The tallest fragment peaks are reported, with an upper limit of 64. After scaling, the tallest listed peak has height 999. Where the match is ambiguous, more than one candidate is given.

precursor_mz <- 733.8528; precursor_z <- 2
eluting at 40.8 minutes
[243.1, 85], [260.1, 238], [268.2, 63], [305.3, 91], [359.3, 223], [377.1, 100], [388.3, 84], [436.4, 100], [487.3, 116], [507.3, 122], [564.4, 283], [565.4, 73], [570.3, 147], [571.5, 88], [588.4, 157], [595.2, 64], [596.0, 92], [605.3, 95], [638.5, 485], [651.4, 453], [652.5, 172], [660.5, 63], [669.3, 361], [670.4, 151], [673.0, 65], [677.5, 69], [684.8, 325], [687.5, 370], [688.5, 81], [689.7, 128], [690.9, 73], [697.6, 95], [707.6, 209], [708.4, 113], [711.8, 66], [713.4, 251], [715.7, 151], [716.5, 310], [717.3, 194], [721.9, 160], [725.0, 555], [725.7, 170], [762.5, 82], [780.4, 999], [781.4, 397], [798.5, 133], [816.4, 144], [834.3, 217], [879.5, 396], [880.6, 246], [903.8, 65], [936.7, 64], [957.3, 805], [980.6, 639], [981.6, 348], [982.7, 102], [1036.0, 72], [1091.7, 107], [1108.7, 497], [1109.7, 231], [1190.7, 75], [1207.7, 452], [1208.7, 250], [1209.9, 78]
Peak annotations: y3 +M(cam)TK 436.4, y4 +A 507.3, y5 +G 564.4, y6 +S 651.4, y7 +E 780.4, y8 +V 879.5, y9 +T 980.6, y10 +Q 1108.7, y11 +V 1207.7, y12++ +C(cam) 684.8, b2 +VC(cam) 260.1, b3 +V 359.3, b4 +Q 487.3, b5 +T 588.4, b6 +V 687.5, b7 +E 816.4, y7-H2O 762.5, y11-NH3 1190.7, b5-H2O 570.3, b6-H2O 669.3, b7-H2O 798.5, prec-H2O++ 725.0, y5 isotope 565.4, y6 isotope 652.5, b6 isotope 688.5, y7 isotope 781.4, y8 isotope 880.6, y9 isotope 981.6, y10 isotope 1109.7, y11 isotope 1208.7
Putative IDs:
  VC(cam)VQTVESGAM(cam)TK, 0.65
  VC(cam)VQTVESGAMTK(cam), 0.05
Observed mass: 1465.691 Da

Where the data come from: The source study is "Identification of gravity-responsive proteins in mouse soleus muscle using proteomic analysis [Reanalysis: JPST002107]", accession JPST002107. The sample comes from Mus musculus. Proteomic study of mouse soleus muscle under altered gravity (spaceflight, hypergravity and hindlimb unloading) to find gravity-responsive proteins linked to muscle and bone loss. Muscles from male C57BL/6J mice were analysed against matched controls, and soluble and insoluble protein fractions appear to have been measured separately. Recorded for this sample: strain: C57BL/6J; material: soleus muscle; treatment: hypergravity. Digestion enzyme: trypsin. Tandem mass spectra were obtained on LTQ Orbitrap Elite. MS2 resolution: low (0.5 m/z tolerance).